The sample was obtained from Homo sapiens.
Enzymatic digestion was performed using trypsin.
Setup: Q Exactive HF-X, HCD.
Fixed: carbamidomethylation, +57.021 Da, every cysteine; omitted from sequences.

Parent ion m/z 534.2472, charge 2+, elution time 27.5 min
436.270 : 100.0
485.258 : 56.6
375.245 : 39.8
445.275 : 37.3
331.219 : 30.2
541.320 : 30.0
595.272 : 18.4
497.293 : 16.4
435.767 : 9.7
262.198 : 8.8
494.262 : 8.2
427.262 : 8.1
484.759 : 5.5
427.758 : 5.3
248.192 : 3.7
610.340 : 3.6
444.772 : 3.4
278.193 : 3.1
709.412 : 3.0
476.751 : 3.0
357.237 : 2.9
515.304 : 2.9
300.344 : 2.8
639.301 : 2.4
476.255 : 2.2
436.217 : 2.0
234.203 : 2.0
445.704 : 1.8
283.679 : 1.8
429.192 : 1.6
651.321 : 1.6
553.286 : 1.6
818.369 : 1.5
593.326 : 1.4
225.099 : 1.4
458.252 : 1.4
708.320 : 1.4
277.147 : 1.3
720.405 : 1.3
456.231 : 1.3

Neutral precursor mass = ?
The m/z less the proton mass (1.00728), all multiplied by 2, is 1066.480 Da.

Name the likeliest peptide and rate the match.
R(+6)VS(ph)PS(ph)PPR(+6)
Conf.: 0.99
Could also be: nothing close

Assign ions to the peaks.
234.203 -> a2, 262.198 -> b2, 278.193 -> y2, 331.219 -> b3-H3PO4, 357.237 -> y3-H2O, 375.245 -> y3, 429.192 -> b3, 485.258 -> parent-H3PO4 2+, 541.320 -> y5-H3PO4, 595.272 -> b5-H3PO4, 639.301 -> y5, 708.320 -> y6-H3PO4